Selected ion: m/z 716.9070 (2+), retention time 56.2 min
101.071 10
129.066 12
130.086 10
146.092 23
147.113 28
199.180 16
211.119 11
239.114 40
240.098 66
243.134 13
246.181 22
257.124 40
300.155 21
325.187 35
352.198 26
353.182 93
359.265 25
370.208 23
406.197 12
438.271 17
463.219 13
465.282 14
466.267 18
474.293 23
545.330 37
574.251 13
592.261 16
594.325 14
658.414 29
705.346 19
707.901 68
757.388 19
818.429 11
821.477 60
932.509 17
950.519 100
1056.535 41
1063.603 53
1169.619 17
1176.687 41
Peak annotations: 101.07 (a1+) | 130.09 (y1-NH3+) | 147.11 (y1+) | 239.11 (b2-H2O+) | 240.10 (b2-NH3+) | 243.13 (internal IE) | 246.18 (y2+) | 257.12 (b2+) | 300.16 (internal IAD) | 352.20 (b3-H2O+) | 353.18 (b3-NH3+) | 359.27 (y3+) | 370.21 (b3+) | 406.20 (internal IEY) | 463.22 (internal YIAD) | 465.28 (b4-H2O+) | 466.27 (b4-NH3+) | 474.29 (y4+) | 545.33 (y5+) | 594.33 (b5-H2O+) | 658.41 (y6+) | 707.90 (p-H2O++) | 757.39 (b6-H2O+) | 821.48 (y7+) | 932.51 (y8-H2O+) | 950.52 (y8+) | 1056.54 (b9-H2O+) | 1063.60 (y9+) | 1169.62 (b10-H2O+) | 1176.69 (y10+)
First choice: QQLIEYIADLVK [0.99]
Order not fixed by the main ion series: none

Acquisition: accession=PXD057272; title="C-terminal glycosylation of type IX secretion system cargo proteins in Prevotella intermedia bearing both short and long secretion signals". Taxonomy: Prevotella intermedia ATCC 25611 = DSM 20706. Recorded for this sample: strain: ATCC 25611; medium: brain-heart infusion and tryptic soy broth with hemin, vitamin K and cysteine; time: 24 h growth. Proteins were cut into peptides with trypsin. Tandem mass spectra were obtained on Orbitrap Fusion Lumos.